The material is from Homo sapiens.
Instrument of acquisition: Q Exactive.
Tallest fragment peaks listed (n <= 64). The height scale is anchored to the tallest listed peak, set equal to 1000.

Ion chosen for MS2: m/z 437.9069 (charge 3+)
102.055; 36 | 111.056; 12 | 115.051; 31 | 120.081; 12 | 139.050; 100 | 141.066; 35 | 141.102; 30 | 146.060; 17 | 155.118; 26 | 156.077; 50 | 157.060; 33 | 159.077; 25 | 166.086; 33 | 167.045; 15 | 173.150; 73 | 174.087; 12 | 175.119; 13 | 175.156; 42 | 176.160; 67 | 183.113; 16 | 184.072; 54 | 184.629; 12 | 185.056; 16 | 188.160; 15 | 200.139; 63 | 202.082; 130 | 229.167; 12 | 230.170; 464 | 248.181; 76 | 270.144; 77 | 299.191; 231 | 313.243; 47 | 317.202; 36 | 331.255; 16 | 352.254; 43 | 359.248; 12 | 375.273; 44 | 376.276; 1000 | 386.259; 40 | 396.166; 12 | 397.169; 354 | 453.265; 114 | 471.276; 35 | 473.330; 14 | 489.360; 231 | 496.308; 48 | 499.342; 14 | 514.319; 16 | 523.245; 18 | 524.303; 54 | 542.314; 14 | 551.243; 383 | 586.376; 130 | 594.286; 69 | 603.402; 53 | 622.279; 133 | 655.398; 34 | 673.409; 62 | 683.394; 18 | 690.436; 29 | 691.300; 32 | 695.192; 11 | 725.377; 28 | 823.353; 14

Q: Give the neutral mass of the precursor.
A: The neutral mass is 1310.699 Da, from (m/z − 1.00728) × 3.

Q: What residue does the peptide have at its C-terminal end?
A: K = lysine.

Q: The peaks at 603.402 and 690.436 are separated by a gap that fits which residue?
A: The peaks are 87.034 apart, matching serine (S) with residue mass 87.032.

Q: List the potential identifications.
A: [+229.1629]-S[+79.9663]PGASNLK[+229.1629]
Estimated confidence: 99%

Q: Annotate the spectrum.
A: 141.066 (internal AS-H2O); 159.077 (internal AS); 174.087 (internal SN-CO); 184.072 (internal SN-H2O); 202.082 (internal SN); 230.170 (intact tag); 359.248 (y1-NH3); 376.276 (y1); 397.169 (b1); 453.265 (b3-H3PO4); 489.360 (y2); 523.245 (a3); 524.303 (b4-H3PO4); 551.243 (b3); 586.376 (y3-NH3); 594.286 (a4); 603.402 (y3); 622.279 (b4); 673.409 (y4-NH3); 690.436 (y4); 691.300 (b5-H2O); 725.377 (b6-H3PO4); 823.353 (b6)

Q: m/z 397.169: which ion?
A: The identity of the m/z 397.169 peak is b1: the first residue (S), charge 1+.

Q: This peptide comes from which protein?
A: Nuclear factor NF-kappa-B p100 subunit (NFKB2, Q00653), residues 222 to 229.

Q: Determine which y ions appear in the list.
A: y1, y2, y3 and y4.